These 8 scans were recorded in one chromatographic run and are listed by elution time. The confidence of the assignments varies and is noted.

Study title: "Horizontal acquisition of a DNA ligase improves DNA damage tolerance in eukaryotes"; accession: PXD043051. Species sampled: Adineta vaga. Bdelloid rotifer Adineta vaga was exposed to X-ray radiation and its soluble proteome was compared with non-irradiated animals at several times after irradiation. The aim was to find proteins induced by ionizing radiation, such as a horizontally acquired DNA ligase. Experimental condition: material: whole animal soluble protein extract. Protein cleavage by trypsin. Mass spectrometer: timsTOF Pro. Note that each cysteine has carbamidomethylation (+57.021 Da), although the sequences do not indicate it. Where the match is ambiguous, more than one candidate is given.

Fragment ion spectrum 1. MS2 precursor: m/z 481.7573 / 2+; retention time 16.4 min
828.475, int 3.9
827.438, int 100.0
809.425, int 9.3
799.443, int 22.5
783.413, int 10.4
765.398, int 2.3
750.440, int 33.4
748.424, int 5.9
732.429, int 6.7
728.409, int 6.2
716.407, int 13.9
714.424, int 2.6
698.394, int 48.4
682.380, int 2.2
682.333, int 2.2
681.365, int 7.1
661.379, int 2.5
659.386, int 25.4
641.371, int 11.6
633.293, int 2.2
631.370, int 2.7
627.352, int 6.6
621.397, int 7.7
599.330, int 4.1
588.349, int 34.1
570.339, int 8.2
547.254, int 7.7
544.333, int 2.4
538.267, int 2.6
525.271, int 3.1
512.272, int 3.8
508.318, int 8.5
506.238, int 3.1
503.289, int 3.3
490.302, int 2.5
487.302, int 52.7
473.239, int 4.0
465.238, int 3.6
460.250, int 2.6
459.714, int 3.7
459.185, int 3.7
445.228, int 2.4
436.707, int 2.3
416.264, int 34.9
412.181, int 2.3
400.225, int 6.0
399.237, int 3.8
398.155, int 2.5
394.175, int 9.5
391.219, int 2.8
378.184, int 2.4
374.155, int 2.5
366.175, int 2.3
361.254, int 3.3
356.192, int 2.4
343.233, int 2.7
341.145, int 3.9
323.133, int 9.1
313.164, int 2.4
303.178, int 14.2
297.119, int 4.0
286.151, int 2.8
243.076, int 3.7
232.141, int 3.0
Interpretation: YT[Dehydrated]GATAIAGR, probability 0.70; else none of these, probability 0.30
Fragment ions: 232.141 = y2, 286.151 = y3-NH3, 303.178 = y3, 391.219 = y9-H2O^2+, 399.237 = y4-NH3, 400.225 = y9^2+, 416.264 = y4, 473.239 = parent-NH3^2+, 487.302 = y5, 547.254 = b6, 570.339 = y6-H2O, 588.349 = y6, 641.371 = y7-H2O, 659.386 = y7, 698.394 = y8-H2O, 716.407 = y8, 799.443 = y9

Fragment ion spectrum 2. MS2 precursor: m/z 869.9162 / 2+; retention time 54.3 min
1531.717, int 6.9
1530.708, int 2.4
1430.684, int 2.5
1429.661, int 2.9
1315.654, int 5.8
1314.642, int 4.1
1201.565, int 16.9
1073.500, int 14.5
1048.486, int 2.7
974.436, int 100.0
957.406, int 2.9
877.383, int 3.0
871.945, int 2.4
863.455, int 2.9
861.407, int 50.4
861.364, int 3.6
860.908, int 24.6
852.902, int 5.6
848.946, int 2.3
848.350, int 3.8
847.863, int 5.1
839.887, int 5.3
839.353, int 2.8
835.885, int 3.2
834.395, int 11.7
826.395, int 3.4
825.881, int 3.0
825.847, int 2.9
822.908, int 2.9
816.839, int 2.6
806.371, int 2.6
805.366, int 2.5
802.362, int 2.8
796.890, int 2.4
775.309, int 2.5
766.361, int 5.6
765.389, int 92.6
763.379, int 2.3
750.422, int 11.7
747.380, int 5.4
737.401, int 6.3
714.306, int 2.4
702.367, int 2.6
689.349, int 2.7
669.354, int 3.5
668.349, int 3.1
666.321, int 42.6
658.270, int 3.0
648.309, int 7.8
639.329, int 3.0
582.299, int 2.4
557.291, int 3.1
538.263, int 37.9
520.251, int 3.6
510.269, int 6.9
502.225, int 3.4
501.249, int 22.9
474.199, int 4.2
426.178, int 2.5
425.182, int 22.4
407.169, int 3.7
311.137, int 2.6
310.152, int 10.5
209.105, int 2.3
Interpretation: AHTDIQVPNFDYYR, probability 0.99
PTMs: none | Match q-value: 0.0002 | Residues whose order the peaks leave open: N9-D11, Y12-R14
Fragment ions: 209.105 = b2, 310.152 = b3, 407.169 = b4-H2O, 425.182 = b4, 474.199 = internal PNFD, 501.249 = y3, 510.269 = a5, 520.251 = b5-H2O, 538.263 = b5, 648.309 = b6-H2O, 666.321 = b6, 747.380 = b7-H2O, 765.389 = b7, 825.881 = y13-NH3^2+, 834.395 = y13^2+, 860.908 = parent-H2O^2+, 861.407 = parent-NH3^2+, 877.383 = y6, 957.406 = y7-NH3, 974.436 = y7, 1073.500 = y8, 1201.565 = y9, 1314.642 = y10, 1315.654 = y10 M+1, 1429.661 = y11, 1530.708 = y12

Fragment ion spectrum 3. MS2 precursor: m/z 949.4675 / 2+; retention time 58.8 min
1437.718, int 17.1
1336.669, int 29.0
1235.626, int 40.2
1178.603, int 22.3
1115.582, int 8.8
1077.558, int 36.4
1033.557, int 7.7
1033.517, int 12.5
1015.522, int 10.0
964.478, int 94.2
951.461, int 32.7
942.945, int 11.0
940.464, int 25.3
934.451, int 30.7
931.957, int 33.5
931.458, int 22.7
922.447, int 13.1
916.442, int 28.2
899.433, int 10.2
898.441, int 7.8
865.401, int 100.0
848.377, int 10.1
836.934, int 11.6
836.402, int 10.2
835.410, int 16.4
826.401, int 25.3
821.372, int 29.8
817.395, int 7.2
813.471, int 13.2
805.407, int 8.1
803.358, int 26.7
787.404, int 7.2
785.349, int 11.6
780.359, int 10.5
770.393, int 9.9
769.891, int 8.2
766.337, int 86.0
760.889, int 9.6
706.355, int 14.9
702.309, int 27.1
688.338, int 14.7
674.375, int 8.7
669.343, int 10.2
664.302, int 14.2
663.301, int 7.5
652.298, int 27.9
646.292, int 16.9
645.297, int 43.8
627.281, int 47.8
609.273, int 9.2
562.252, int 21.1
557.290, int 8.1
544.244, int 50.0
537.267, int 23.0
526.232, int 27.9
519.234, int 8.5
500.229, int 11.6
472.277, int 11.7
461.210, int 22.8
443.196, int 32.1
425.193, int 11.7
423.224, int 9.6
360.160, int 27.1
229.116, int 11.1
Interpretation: not identified

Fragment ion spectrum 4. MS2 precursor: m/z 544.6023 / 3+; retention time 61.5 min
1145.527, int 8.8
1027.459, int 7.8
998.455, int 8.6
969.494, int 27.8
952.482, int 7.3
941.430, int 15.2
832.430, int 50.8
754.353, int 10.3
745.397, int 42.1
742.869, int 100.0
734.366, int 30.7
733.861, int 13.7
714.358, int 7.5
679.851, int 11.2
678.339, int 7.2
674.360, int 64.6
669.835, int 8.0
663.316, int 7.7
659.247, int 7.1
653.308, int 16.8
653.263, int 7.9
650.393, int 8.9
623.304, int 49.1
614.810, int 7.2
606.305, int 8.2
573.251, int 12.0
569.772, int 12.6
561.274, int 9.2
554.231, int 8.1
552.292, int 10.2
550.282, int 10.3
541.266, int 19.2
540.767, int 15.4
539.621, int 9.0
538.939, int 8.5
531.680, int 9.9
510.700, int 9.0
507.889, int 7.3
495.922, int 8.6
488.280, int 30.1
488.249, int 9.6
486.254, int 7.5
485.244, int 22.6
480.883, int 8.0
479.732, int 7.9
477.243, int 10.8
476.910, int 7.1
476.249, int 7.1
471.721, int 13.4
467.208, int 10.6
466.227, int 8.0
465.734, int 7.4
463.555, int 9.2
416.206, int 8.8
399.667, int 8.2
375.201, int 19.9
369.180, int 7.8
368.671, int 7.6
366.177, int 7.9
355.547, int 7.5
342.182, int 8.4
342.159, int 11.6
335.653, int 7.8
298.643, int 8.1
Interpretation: FGS[Dehydrated]IFEHSAWIAER, probability 0.85; else none of these, probability 0.15
PTMs: dehydration on S3 | Residues whose order the peaks leave open: F5-E6, A12-R14
Fragment ions: 375.201 = y3, 476.249 = y8-H2O^2+, 479.732 = b9^2+, 485.244 = y8^2+, 488.280 = y4, 538.939 = parent-NH3^3+, 540.767 = y9-H2O^2+, 541.266 = y9-NH3^2+, 623.304 = y10^2+, 663.316 = b6, 674.360 = y5, 679.851 = y11^2+, 714.358 = y12^2+, 733.861 = y13-H2O^2+, 734.366 = y13-NH3^2+, 742.869 = y13^2+, 745.397 = y6, 832.430 = y7, 952.482 = y8-NH3, 969.494 = y8

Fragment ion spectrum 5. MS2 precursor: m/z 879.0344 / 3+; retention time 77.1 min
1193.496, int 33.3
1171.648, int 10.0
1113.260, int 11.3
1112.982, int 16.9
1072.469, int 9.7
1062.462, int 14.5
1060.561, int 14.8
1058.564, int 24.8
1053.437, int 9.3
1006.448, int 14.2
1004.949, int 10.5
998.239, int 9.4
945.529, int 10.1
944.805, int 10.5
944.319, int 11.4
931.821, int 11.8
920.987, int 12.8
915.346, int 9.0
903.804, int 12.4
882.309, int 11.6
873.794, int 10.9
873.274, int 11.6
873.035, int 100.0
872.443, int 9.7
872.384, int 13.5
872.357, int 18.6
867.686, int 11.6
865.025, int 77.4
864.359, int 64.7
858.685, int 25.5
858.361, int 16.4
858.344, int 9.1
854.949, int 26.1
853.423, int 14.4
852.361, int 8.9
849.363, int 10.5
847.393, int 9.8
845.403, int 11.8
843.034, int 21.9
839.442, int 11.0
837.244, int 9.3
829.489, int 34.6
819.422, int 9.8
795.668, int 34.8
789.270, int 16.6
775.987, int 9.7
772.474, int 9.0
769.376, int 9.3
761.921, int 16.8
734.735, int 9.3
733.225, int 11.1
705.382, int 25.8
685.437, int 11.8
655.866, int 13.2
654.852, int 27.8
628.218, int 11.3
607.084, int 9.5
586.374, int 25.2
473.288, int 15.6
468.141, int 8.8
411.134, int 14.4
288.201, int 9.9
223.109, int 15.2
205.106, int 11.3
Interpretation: YSCTDDM[Oxidation]ADLTHLNDGSVLANLR + a calcium ion in place of two protons (+37.947 Da) (site open), probability 0.90
Fragment ions: 223.109 = a2, 288.201 = y2, 411.134 = b3, 473.288 = y4, 586.374 = y5, 654.852 = y12^2+, 685.437 = y6, 705.382 = y13^2+, 761.921 = y14^2+, 772.474 = y7, 789.270 = b13^2+, 795.668 = y21^3+, 819.422 = y15^2+, 829.489 = y8, 854.949 = y16^2+, 873.035 = parent-H2O^3+, 903.804 = b15^2+, 998.239 = b8, 1004.949 = y18^2+, 1058.564 = y10, 1062.462 = y19^2+, 1112.982 = y20^2+, 1113.260 = b9, 1171.648 = y11

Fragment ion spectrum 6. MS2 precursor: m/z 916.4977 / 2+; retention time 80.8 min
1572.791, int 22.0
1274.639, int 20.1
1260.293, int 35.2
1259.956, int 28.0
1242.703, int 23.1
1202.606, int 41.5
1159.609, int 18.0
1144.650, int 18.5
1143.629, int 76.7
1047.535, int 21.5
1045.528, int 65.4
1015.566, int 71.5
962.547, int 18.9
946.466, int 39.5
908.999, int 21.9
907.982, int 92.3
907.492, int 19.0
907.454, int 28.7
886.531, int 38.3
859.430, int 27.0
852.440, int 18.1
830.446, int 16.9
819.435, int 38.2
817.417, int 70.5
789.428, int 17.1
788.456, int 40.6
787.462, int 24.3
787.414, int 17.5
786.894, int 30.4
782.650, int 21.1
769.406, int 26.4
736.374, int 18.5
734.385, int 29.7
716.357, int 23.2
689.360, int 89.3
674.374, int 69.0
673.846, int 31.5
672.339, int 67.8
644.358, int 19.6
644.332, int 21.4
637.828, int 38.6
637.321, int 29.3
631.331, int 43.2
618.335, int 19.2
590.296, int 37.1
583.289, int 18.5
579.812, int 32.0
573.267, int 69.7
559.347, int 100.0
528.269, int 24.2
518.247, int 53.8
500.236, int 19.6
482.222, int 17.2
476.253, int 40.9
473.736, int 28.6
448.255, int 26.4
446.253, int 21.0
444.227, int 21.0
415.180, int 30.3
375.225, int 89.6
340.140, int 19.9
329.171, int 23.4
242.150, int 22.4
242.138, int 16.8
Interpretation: unidentified

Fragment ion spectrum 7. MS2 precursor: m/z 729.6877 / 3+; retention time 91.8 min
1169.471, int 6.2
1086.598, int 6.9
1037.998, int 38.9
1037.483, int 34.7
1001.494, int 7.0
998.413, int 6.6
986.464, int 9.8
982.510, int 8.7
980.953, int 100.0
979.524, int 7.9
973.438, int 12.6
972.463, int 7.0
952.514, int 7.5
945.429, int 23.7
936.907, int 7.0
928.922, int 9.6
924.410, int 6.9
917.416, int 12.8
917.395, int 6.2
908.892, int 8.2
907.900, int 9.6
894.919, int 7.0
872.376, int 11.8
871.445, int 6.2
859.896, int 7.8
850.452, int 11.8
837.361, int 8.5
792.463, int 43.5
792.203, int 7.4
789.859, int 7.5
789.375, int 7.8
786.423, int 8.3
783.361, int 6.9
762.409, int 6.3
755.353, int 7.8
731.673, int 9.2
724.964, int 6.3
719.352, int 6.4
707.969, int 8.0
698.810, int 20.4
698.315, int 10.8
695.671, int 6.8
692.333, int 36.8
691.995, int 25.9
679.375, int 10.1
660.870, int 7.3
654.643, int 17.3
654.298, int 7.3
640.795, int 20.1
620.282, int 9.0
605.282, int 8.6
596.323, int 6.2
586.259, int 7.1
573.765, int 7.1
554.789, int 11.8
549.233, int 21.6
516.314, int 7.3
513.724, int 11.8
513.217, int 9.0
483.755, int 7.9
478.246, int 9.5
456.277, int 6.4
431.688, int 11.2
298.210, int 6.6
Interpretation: ILAGEQPDYALADLYNAIAK + a calcium ion in place of two protons (+37.947 Da) (site open), probability 0.40; else none of these, probability 0.60
Fragment ions: 298.210 = b3, 516.314 = y5, 654.298 = y18^3+, 679.375 = y6, 691.995 = y19^3+, 692.333 = y19^3+ M+1, 792.463 = y7, 907.900 = y16-H2O^2+, 936.907 = y17-NH3^2+, 945.429 = y17^2+, 980.953 = y18^2+, 1037.483 = y19^2+

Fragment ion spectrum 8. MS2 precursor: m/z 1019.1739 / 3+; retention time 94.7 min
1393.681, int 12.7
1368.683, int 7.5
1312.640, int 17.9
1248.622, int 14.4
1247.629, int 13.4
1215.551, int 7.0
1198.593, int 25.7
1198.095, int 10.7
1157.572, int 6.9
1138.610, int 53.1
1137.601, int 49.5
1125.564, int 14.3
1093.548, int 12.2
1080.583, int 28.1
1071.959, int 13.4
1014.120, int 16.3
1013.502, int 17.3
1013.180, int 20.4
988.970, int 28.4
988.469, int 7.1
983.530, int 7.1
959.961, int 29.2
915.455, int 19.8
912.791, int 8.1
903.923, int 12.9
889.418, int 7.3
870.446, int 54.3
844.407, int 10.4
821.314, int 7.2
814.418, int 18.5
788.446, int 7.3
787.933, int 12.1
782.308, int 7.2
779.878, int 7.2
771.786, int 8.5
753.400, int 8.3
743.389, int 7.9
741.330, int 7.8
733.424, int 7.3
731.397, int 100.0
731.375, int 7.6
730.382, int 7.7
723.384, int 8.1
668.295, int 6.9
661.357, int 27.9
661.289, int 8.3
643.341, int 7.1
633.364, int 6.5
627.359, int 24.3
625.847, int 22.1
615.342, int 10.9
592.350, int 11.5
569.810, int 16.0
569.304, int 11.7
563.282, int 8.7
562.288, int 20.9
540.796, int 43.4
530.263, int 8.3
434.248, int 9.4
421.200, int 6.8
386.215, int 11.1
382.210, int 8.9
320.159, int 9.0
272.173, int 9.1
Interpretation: GYVLEVFDNHFCLPS[Formyl]LGPIGANGLANPR, probability 0.40; else none of these, probability 0.60
Fragment ions: 272.173 = y2, 320.159 = b3, 386.215 = y3, 562.288 = b5, 627.359 = y6, 633.364 = a6, 643.341 = b6-H2O, 661.357 = b6, 731.397 = y15^2+, 741.330 = b12^2+, 787.933 = y16^2+, 903.923 = b15^2+, 912.791 = y25^3+, 988.970 = b17^2+, 1013.180 = parent-H2O^3+, 1013.502 = parent-NH3^3+, 1198.095 = y22^2+, 1198.593 = y22^2+ M+1, 1247.629 = y23^2+, 1368.683 = y25^2+